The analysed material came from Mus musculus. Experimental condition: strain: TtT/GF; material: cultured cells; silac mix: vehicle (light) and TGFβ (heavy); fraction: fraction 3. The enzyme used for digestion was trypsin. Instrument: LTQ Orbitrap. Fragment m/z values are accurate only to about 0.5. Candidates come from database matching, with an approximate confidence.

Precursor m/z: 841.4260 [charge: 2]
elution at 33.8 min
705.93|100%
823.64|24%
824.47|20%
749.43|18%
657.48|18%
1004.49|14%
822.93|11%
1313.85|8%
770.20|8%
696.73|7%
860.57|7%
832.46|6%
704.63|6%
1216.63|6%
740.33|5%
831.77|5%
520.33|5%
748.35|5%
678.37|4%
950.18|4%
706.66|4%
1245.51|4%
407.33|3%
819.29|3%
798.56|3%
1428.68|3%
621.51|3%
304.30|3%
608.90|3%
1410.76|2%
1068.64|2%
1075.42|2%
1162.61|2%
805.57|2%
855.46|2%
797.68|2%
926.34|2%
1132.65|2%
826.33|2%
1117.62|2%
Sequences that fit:
#1 SPSPPPDGSPAATPEIR[+6.0201] (99%)
Mods: a heavy SILAC label on R17; Formula: C66[13C]6H114N20O26; Monoisotopic mass: 1680.8414 Da; Mass error: -2.4 ppm; Share of listed intensity explained: 59%; Cleavages seen: 8 of 16; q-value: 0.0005; Protein match: Myc box-dependent-interacting protein 1 (Bin1, O08539); Taxon: Mus musculus; Neutral mass: 1680.837 Da
Explained peaks: 705.93 -> y14++ | 749.43 -> y15++ | 657.48 -> y13++ | 1004.49 -> y10 | 1313.85 -> y13 | 860.57 -> y8 | 832.46 -> precursor-H2O++ | 1216.63 -> y12 | 520.33 -> y4 | 678.37 -> b7 | 621.51 -> y5 | 608.90 -> y12++ | 1410.76 -> y14 | 1162.61 -> b13